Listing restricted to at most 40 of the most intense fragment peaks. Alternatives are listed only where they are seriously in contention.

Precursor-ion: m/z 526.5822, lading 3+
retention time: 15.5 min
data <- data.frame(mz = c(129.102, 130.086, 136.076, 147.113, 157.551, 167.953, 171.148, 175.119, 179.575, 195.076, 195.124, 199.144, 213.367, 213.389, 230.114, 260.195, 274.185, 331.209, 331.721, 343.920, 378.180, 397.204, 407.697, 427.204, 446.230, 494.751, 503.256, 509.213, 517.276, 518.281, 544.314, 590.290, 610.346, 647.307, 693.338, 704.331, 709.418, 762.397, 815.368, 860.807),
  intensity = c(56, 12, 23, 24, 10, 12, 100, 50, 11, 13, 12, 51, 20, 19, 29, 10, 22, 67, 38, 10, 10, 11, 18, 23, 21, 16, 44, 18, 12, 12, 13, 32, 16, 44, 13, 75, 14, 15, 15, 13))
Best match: VVTQM(+15.99)GNQGGSGDGVR
Confidence: confident, 99%
Mods: oxidation on M5
Chemical formula: C61H104N22O25S
Calculated mass: 1576.7264 Da
Mass error: -1.0 ppm
Precursor neutral mass: 1576.725 Da
Peak annotations:
a2: 171.148
y1: 175.119
b2: 199.144
int. TQ: 230.114
y2: 274.185
y3: 331.209
y9-H2O²⁺: 407.697
y4: 446.230
y5: 503.256
y6: 590.290
y7: 647.307
y8: 704.331
y9-NH3: 815.368

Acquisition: This one is from Maribacter sp. MAR_2009_72. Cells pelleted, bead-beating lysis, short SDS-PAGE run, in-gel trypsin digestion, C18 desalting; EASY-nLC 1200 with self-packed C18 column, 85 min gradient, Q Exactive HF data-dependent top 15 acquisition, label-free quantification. Conditions of this sample: strain: MAR_2009_72 (DSM 29384); material: cells; medium: HaHa_100V with 0.3 g/L casamino acids; treatment: galactose; dose: 2 g/L; time: harvest at OD600 0.25. Proteolysis: trypsin. Spectra were acquired by HCD fragmentation; the instrument was Q Exactive HF.